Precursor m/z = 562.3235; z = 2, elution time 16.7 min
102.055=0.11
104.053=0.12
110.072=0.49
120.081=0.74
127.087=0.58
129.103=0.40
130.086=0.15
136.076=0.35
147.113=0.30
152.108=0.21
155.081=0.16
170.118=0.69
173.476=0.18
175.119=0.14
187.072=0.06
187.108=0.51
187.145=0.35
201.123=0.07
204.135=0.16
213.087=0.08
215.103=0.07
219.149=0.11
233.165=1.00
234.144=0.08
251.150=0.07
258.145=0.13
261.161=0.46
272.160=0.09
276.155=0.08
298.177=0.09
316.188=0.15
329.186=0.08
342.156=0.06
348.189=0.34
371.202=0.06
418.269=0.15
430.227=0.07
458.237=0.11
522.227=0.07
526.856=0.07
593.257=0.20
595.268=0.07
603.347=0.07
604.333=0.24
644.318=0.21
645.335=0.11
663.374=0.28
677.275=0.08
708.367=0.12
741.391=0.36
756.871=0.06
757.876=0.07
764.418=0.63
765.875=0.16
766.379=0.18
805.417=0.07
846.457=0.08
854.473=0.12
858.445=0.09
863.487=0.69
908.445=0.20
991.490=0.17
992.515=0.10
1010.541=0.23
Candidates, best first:
1. IFVTTK[hydroxyisobutyryl]NSK: probable, 90%
Mods: hydroxyisobutyrylation on K6
Elemental formula: C51H86N12O16
Bond coverage: 7 of 8
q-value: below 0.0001
Protein match: Vinculin (Vcl, Q64727)
Order not fixed by the main ion series: T5-K6
Ions assigned: 120.081 -> imm F, 129.103 -> y1-18, 130.086 -> y1-17, 147.113 -> y1, 233.165 -> a2, 234.144 -> y2, 261.161 -> b2, 348.189 -> y3, 663.374 -> y5, 764.418 -> y6, 846.457 -> y7-17, 863.487 -> y7, 1010.541 -> y8

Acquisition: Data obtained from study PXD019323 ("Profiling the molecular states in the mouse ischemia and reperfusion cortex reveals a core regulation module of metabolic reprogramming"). Sampled organism(s): Mus musculus. Proteolysis: trypsin. Mass spectrometer Q Exactive Plus, fragmentation HCD.